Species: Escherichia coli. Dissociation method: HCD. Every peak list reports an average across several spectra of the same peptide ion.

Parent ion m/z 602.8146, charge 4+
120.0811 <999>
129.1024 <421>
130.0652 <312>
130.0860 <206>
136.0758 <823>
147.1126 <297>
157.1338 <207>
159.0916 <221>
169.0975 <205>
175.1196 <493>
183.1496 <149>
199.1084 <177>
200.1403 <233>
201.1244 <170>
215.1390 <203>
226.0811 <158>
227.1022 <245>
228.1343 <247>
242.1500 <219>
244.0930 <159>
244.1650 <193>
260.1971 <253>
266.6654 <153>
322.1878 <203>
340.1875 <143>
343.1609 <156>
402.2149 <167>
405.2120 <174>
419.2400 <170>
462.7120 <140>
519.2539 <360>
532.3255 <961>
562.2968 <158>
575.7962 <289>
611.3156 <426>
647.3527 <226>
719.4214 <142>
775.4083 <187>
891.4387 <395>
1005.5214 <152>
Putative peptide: M[Oxidation]NLQHHFLIAMPALQDPIFR
Probability correct: 0.90
Not ruled out: none close
Calculated mass: 2407.2293 Da | Taxon: Escherichia coli | Residues the ladder does not order: M1-F7, M11-L14, P17-I18
Ion assignments: immonium F = 120.0811, y(4) = 532.3255, y(1) = 175.1196, b(10)(2+) = 611.3156, b(8)(2+) = 519.2539, b(9)(2+) = 575.7962, y(5) = 647.3527, y(2) = 322.1878, y(6) = 775.4083, y(4)(2+) = 266.6654, b(7)(2+) = 462.7120